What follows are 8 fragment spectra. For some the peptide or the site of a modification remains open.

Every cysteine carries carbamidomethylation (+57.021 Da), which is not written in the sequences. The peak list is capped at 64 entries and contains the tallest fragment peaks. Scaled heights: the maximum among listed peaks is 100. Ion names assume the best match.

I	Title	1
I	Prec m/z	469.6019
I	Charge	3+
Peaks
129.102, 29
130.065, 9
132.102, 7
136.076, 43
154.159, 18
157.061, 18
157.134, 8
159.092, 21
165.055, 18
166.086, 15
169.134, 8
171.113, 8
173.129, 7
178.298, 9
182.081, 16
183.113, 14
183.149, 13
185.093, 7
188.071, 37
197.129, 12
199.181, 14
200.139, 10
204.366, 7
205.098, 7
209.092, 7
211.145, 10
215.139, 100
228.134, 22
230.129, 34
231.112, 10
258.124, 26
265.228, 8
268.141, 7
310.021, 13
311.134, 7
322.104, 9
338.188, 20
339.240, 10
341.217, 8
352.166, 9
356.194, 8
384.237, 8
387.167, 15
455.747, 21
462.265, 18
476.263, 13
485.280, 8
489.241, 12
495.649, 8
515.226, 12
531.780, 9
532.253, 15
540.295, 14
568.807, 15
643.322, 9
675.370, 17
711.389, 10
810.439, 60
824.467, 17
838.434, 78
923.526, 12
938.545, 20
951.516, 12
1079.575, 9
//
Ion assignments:
136.076,Y immonium
197.129,y2-H2O
215.139,y2
338.188,b6^2+
476.263,b8^2+
531.780,b9-NH3^2+
540.295,b9^2+
675.370,b6
810.439,a7
838.434,b7
923.526,a8
951.516,b8
1079.575,b9
Proposed peptide: HRLGPNYIQLPV (confidence 80%) / HRLGPNYLQIPV (confidence 10%)

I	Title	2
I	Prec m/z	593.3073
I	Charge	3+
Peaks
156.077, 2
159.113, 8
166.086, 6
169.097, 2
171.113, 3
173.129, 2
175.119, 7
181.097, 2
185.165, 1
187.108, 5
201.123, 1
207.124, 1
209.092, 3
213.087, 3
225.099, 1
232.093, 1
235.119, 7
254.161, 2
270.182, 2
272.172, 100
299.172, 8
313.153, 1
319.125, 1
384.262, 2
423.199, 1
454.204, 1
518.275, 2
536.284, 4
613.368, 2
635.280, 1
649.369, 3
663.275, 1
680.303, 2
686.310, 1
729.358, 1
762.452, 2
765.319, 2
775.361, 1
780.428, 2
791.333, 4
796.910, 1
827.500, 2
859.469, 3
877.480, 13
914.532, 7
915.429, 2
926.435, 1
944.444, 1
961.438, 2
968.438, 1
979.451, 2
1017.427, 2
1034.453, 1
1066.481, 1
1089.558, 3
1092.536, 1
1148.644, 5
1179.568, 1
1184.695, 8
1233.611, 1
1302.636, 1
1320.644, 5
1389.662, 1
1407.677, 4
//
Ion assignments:
159.113,a2
169.097,b2-H2O
175.119,y1
187.108,b2
207.124,int PH-CO
213.087,int PD
225.099,int HS
232.093,int SSG
235.119,int PH
254.161,y2-H2O
272.172,y2
313.153,b4-H2O
319.125,int SSGS
423.199,int PHST
536.284,int PHSTI
613.368,y5
635.280,int PDPHST
649.369,int PHSTII
827.500,y7
914.532,y8
1034.453,b11-H2O
1148.644,y10
Proposed peptide: VSSGSPDPHSTIIIDPR (confidence 90%)
Error: -0.3 ppm
Source protein: Pre-rRNA-processing protein pro-1 (pro-1, Q22006)
Taxon: Caenorhabditis elegans
Specificity: one end was not made by the enzyme
Order not shown by the fragments: V1-S2, S3-D7, P8-H9, T11-I12, I13-D15

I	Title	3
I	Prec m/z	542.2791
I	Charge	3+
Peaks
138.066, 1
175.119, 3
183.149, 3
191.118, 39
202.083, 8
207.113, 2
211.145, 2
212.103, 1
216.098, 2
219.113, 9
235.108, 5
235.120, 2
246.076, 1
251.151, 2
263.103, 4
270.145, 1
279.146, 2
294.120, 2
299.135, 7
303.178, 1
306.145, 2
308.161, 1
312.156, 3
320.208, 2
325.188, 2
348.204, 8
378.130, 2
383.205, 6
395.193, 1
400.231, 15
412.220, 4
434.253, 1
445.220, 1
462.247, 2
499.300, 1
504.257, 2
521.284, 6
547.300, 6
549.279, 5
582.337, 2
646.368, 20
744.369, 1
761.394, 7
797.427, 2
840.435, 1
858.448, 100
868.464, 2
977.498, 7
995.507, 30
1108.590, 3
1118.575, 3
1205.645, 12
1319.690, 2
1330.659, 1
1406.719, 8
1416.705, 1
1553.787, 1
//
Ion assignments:
175.119,y1
183.149,int PL-CO
191.118,a2
202.083,int SN
207.113,int FS-CO
211.145,int PL
212.103,int NP
219.113,b2
235.108,int FS
235.120,int HP
251.151,int LH
299.135,int SNP
303.178,y3
306.145,b3
312.156,int PDV
325.188,int NPL
348.204,int PLH
383.205,y4-NH3
400.231,y4
412.220,int SNPL
462.247,int NPLH
547.300,y5
646.368,y6
744.369,y7-NH3
761.394,y7
840.435,y8-H2O
858.448,y8
977.498,y9-H2O
995.507,y9
1108.590,y10
1205.645,y11
1319.690,y12
1406.719,y13
1553.787,y14
Proposed peptide: AFSNPLHPDVFPGAR (confidence 99%)
Error: -0.2 ppm
Source protein: Sphingosine-1-phosphate lyase (spl-1, Q9Y194)
Taxon: Caenorhabditis elegans
Specificity: one end was not made by the enzyme
Order not shown by the fragments: G13-A14

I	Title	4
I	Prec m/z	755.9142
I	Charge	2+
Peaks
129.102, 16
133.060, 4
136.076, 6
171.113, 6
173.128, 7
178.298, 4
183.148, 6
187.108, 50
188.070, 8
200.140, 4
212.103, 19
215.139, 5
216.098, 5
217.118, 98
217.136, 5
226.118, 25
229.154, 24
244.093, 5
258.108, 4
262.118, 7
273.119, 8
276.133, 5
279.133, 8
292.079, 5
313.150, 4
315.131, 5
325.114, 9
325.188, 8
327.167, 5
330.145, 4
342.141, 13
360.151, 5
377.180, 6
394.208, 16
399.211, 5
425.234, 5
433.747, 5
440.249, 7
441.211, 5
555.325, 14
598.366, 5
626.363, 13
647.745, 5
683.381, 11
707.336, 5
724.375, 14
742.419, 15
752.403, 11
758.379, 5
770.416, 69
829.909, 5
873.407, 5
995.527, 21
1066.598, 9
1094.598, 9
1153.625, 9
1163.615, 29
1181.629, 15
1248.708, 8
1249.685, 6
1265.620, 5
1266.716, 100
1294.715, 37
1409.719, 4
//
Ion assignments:
187.108,int VS
216.098,int AGS
217.118,y2
226.118,int PQ
313.150,int SPQ
325.188,int PQV
425.234,b9-H2O^2+
555.325,b5
598.366,a6
626.363,b6
683.381,b7
742.419,a8
752.403,b8-H2O
770.416,b8
995.527,b10
1066.598,a11
1094.598,b11
1163.615,b12-H2O
1181.629,b12
1249.685,y13-H2O
1266.716,a13
1294.715,b13
Proposed peptide: RSTPIAGSPQVSLPT (confidence 99%)
Error: -0.8 ppm
Source protein: BIG2 domain-containing protein (npp-12, P91495)
Taxon: Caenorhabditis elegans
Specificity: one end was not made by the enzyme
Order not shown by the fragments: R1-I5, P9-Q10, P14-T15

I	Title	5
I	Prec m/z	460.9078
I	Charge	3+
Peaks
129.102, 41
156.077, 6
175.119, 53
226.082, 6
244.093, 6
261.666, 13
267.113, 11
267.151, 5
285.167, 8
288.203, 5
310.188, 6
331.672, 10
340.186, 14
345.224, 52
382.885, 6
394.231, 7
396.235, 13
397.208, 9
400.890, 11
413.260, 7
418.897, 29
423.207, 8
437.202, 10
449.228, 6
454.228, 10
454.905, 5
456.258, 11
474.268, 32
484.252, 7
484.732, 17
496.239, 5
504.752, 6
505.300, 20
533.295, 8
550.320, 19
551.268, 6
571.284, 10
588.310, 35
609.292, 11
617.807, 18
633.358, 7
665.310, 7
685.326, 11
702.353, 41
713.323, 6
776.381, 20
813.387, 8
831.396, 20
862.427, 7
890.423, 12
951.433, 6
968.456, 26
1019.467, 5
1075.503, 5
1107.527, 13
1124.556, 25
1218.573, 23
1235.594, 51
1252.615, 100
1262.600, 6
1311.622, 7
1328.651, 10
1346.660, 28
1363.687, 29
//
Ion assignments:
175.119,y1
226.082,int EN-H2O
244.093,int EN
267.151,b4-NH3^2+
285.167,int QR
288.203,y2
331.672,b5-NH3^2+
340.186,b5^2+
345.224,y3
396.235,b3-NH3
397.208,b6^2+
413.260,b3
423.207,int RHE
454.228,b7^2+
454.905,parent-H2O^3+
456.258,y4-H2O
474.268,y4
484.732,y8^2+
533.295,b4-NH3
550.320,b4
551.268,int QRHE
571.284,y5-NH3
588.310,y5
617.807,y10-H2O^2+
685.326,y6-NH3
702.353,y6
776.381,b6-NH3
813.387,y7-H2O
831.396,y7
890.423,b7-NH3
951.433,y8-NH3
968.456,y8
1019.467,b8-NH3
1075.503,b9-H2O
1107.527,y9-NH3
1124.556,y9
1235.594,y10-NH3
1252.615,y10
Proposed peptide: KQRHENNEGIR (confidence 99%)
Error: -0.2 ppm
Source protein: Nematode Specific Peptide family (nsph-2, Q94401)
Taxon: Caenorhabditis elegans
Specificity: one end was not made by the enzyme
Order not shown by the fragments: none

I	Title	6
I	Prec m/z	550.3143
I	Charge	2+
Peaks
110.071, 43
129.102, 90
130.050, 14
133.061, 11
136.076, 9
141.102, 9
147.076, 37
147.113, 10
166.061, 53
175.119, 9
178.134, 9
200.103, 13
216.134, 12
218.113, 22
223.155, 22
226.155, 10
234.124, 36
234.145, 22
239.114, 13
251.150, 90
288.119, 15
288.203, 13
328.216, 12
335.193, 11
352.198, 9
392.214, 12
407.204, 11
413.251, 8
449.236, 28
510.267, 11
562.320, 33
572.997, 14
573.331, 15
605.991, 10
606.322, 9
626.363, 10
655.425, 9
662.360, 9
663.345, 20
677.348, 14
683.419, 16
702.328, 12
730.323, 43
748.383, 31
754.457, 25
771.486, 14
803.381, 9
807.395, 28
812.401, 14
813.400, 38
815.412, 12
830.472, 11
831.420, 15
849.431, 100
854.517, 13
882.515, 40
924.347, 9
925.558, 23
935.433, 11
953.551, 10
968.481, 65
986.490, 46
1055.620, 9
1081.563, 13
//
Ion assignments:
130.050,y1-NH3
147.076,y1
200.103,y2-H2O
218.113,y2
655.425,a6
683.419,b6
754.457,b7
854.517,a8
882.515,b8
925.558,a9
953.551,b9
Proposed peptide: KARDVIAQAQ (confidence 85%) / anything else (confidence 15%)
Error: -0.5 ppm
Specificity: one end was not made by the enzyme
Order not shown by the fragments: K1-I6

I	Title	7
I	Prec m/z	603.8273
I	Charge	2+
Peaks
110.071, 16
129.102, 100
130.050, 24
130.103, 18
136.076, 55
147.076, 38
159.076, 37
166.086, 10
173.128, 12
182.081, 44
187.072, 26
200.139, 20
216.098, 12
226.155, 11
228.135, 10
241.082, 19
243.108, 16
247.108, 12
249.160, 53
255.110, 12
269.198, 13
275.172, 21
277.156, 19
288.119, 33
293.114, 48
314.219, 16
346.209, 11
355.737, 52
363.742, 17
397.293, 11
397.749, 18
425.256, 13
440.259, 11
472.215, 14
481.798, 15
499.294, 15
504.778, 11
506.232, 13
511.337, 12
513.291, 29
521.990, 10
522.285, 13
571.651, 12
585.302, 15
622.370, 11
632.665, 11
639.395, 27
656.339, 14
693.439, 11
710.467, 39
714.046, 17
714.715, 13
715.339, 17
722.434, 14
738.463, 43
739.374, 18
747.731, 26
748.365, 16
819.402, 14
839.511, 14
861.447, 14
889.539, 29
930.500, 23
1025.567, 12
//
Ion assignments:
130.050,y1-NH3
136.076,Y immonium
147.076,y1
249.160,a2
275.172,y2
277.156,b2
346.209,y3
472.215,int NDKN
522.285,b9-NH3^2+
748.365,b6
861.447,b7
930.500,y8
Proposed peptide: LYNDKNIAKQ (confidence 99%)
Error: -0.3 ppm
Source protein: Moesin/ezrin/radixin homolog 1 (frm-1, G5EEG8)
Taxon: Caenorhabditis elegans
Specificity: one end was not made by the enzyme
Order not shown by the fragments: L1-Y2, N3-N6

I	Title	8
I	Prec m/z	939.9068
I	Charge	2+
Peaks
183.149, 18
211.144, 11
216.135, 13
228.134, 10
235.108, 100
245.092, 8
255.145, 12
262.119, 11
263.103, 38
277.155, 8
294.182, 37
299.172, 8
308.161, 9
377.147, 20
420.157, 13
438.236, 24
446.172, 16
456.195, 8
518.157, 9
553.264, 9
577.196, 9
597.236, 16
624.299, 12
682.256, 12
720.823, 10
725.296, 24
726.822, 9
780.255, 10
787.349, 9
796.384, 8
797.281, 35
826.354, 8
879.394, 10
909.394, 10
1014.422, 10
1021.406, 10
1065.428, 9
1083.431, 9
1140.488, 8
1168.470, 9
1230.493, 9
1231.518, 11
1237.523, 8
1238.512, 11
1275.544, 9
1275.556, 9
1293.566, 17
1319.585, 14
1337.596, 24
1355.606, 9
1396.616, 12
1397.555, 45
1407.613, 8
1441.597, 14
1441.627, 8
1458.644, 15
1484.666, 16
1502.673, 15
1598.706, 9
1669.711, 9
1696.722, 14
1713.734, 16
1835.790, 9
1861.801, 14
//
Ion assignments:
183.149,int PL-CO
211.144,int PL
216.135,int SK
235.108,a2
245.092,b2-H2O
262.119,int FN
263.103,b2
277.155,y2-NH3
294.182,y2
377.147,b3
438.236,y4
553.264,y5
624.299,y6
796.384,y8
1065.428,b9-H2O
1083.431,b9
1484.666,y14-H2O
1502.673,y14
1598.706,y15-H2O
1713.734,b16
Proposed peptide: DFNPLTDELTAADGSKF with a calcium ion in place of two protons (+37.947 Da); the site is not settled (confidence 90%)
Source protein: Probable aconitate hydratase, mitochondrial (aco-2, P34455)
Taxon: Caenorhabditis elegans

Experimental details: The sample was obtained from Caenorhabditis elegans. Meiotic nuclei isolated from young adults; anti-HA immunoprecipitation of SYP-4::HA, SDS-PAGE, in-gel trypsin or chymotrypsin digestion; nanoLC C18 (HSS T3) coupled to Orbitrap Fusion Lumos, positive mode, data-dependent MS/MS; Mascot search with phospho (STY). The proteins had been digested by chymotrypsin.